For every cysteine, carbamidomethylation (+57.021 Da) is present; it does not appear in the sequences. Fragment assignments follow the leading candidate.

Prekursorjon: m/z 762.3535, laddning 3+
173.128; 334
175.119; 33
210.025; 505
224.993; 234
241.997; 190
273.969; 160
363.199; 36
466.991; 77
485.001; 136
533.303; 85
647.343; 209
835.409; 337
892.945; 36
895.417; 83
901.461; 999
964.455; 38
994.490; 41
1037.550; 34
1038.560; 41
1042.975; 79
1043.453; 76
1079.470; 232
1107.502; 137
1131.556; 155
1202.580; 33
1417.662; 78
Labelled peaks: 175.12 = y1 +R; 363.20 = y3 +ST; 533.30 = y5 +GL; 647.34 = y6 +N; 835.41 = y8 +GM; 964.46 = y9 +E; 1079.47 = y10 +D; 1042.98 = y19++; 1107.50 = b10; 173.13 = a2
Sequence: SIQEYRDSAGVDEGMNGLSTR (confidence 0.90)
Mods: none; Molecular formula: C92H149N29O37S; Calculated monoisotopic mass: 2284.0390 Da; Precursor error: -0.1 ppm; Explained intensity: 35%; Residues whose order the peaks leave open: S1-I2, Q3-G10, G14-M15, G17-L18, S19-T20

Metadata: The sample originates from Pseudomonas putida KT2440. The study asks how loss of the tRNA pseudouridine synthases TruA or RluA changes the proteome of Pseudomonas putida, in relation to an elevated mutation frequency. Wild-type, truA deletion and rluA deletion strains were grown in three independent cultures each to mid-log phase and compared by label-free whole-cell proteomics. The digest was prepared with trypsin. Mass spectrometer used: LTQ Orbitrap XL.